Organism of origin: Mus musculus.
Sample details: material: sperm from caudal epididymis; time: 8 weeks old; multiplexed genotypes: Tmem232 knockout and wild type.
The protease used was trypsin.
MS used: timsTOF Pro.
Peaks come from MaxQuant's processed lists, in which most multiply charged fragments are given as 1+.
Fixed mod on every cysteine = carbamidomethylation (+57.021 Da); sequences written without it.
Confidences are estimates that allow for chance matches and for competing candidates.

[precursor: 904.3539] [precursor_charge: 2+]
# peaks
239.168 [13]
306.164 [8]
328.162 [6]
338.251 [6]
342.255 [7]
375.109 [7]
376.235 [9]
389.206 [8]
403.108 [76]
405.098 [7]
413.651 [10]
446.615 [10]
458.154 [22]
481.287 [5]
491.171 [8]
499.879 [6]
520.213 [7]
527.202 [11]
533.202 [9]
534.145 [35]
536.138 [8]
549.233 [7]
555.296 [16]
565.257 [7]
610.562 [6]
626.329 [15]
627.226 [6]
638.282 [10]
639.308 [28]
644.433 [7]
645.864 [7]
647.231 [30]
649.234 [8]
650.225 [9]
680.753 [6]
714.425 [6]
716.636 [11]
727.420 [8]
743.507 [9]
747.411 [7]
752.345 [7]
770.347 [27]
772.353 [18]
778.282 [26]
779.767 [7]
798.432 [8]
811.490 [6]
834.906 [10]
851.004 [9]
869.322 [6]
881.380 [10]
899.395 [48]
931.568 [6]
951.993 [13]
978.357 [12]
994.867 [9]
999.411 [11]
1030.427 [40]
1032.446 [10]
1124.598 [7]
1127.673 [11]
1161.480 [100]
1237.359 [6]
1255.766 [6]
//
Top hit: [Gln->pyro-Glu]-QMCMIMMEMTDFTR
Confidence: firm
Monoisotopic mass: 1806.6941 Da | Error: -0.5 ppm | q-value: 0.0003 | Residues the ladder does not order: Q1-C3, T10-R14
Interpreted peaks:
639.308,y5
770.347,y6
899.395,y7
1030.427,y8
1161.480,y9
403.108,b3
534.145,b4
647.231,b5
778.282,b6
752.345,y6-H2O
881.380,y7-H2O
375.109,a3